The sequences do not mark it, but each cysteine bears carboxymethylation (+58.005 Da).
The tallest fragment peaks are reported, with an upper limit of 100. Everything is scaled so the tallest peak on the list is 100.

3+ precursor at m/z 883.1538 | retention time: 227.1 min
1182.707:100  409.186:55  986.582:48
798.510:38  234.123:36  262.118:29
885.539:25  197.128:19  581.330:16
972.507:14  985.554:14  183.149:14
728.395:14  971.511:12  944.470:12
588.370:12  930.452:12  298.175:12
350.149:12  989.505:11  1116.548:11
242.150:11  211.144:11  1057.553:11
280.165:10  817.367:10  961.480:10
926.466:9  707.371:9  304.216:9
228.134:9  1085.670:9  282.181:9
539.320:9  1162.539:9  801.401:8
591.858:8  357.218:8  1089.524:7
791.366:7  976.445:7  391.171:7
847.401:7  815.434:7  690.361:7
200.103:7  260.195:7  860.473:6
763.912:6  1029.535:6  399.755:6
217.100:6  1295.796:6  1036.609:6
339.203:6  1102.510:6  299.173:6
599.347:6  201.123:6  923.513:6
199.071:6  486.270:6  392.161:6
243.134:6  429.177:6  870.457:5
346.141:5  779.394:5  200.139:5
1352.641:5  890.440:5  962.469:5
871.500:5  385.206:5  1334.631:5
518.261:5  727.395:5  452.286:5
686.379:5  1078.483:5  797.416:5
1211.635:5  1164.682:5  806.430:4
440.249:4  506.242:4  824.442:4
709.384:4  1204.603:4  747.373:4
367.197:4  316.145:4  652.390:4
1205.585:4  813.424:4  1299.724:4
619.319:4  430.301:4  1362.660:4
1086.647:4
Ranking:
- NFFPIAGLEFSELPVTSPLGTAVIK - 0.99
Elemental formula: C126H195N27O35
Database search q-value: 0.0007
From protein: Dmx like 2 (DMXL2, A0A8I3W6V3)
Position in protein: 2525-2549
Species: Callithrix jacchus
Precursor neutral mass: 2646.440 Da
Interpreted peaks: int. PI-CO at 183.149 | int. PV at 197.128 | int. VT at 201.123 | int. PI at 211.144 | a2 at 234.123 | int. IAG at 242.150 | int. LE at 243.134 | y2 at 260.195 | b2 at 262.118 | int. PVT-H2O at 280.165 | int. PIA at 282.181 | int. PVT at 298.175 | int. PIAG at 339.203 | int. PVTS at 385.206 | b3-H2O at 391.171 | b3-NH3 at 392.161 | y8 2+ at 399.755 | b3 at 409.186 | y4 at 430.301 | int. PLGTA at 440.249 | int. PIAGL at 452.286 | b4 at 506.242 | int. PLGTAV at 539.320 | int. PIAGLE at 581.330 | y6 at 588.370 | y12 2+ at 591.858 | b5 at 619.319 | b6 at 690.361 | b7 at 747.373 | y8 at 798.510 | b8 at 860.473 | y9 at 885.539 | b9-H2O at 971.511 | b9-H2O isotope at 972.507 | y10 at 986.582 | b9 at 989.505 | y11 at 1085.670 | y12-H2O at 1164.682 | y12 at 1182.707 | b11-H2O at 1205.585 | y13 at 1295.796 | b12-H2O at 1334.631 | b12 at 1352.641

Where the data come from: Organisms in this study: Callithrix jacchus and Mus musculus. Postsynaptic density purified by differential and sucrose gradient centrifugation; reduction, carboxymethylation, desalting, trypsin digestion; nano-LC C18 250 min gradient on Q Exactive HF-X, positive mode, top-10 data-dependent acquisition, label-free quantification. Experimental condition: health: normal; time: adult; extract: postsynaptic density fraction. For digestion, trypsin was used. Instrument and fragmentation method: Q Exactive HF-X, HCD.